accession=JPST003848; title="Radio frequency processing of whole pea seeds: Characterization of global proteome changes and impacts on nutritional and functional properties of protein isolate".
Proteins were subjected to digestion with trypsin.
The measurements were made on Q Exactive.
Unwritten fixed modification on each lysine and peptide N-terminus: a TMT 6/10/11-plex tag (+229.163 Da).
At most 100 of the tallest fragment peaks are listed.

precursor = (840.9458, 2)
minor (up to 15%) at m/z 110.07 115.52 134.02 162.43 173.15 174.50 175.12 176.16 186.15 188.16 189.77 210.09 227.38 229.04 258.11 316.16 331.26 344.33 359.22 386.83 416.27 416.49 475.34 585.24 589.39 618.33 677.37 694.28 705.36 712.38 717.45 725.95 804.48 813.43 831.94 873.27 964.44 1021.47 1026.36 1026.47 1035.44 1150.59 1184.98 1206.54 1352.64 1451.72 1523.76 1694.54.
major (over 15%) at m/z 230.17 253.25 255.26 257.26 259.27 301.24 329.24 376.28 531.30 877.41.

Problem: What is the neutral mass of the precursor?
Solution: Result 1679.877 Da; calc: (m/z − 1.00728) × 2.

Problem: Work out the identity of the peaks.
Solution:
* 230.17 = whole tag
* 301.24 = a1
* 329.24 = b1
* 376.28 = y1
* 416.27 = b2
* 475.34 = y2
* 531.30 = b3
* 589.39 = y3
* 618.33 = b4
* 677.37 = a5
* 705.36 = b5
* 717.45 = y5
* 804.48 = y6
* 831.94 = precursor-H2O++
* 877.41 = b7
* 964.44 = b8
* 1021.47 = b9
* 1150.59 = y10
* 1206.54 = b11
* 1352.64 = y12

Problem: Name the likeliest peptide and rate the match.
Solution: VSDSSGDSGANVK [99%]

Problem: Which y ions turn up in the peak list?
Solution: y1, y2, y3, y5, y6, y10 and y12.